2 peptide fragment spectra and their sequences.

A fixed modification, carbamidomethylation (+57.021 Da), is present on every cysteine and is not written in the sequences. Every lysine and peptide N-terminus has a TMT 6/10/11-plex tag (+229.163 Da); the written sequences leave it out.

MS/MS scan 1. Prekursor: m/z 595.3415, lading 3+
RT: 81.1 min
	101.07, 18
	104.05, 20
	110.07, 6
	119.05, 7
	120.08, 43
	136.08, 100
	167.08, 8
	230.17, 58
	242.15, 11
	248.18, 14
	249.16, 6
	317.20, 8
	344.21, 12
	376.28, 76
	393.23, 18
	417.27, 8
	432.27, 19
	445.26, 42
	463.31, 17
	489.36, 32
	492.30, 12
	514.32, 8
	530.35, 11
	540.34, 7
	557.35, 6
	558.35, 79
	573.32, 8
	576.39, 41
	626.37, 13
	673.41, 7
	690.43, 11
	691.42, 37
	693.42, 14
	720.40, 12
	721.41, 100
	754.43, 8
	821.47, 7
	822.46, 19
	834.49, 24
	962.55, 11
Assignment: NTLYLQMDSLK (high)
Stretches of unproven order: none
Matched peaks: 101.07 imm(Q), 104.05 imm(M), 136.08 imm(Y), 230.17 cleaved tag, 242.15 int(LQ), 344.21 b1+, 376.28 y1+, 417.27 a2+, 445.26 b2+, 489.36 y2+, 530.35 a3+, 540.34 b3-H2O+, 558.35 b3+, 576.39 y3+, 673.41 y4-H2O+, 691.42 y4+, 693.42 a4+, 721.41 b4+, 822.46 y5+, 834.49 b5+, 962.55 b6+

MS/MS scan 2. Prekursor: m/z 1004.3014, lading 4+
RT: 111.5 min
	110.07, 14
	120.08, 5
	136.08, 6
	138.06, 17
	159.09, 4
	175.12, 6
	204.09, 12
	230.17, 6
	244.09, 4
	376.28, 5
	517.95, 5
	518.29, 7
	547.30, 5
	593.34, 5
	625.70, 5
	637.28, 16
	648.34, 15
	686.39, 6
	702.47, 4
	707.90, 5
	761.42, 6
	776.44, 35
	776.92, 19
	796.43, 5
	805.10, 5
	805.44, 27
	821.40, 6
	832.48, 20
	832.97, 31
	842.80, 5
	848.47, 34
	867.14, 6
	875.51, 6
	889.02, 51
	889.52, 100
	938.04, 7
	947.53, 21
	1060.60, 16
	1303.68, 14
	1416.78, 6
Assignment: VLEN[Deamidated]TFRPQVHLLPPPSEELALNELVSLTCLVR (high)
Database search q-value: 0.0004
Stretches of unproven order: V1-N4, T5-V10, P15-E19, L20-A21, L22-E24, C30-V32
Matched peaks: 110.07 imm(H), 120.08 imm(F), 175.12 y1+, 230.17 cleaved tag, 244.09 int(NE), 517.95 b11+++, 547.30 y4+, 593.34 b13+++, 625.70 b14+++, 637.28 int(PPPSEE), 648.34 y5+, 686.39 b4+, 707.90 b10++, 761.42 y6+, 776.44 b11++, 805.44 b19+++, 832.97 b12++, 848.47 y7+, 889.52 b13++, 938.04 b14++, 947.53 y8+, 1060.60 y9+, 1416.78 y12+

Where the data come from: The analysed material came from Felis catus. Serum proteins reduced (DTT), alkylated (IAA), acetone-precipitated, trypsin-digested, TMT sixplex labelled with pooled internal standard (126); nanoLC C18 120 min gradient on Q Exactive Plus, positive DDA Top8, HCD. Recorded for this sample: material: serum. Peptides were generated by digestion with trypsin.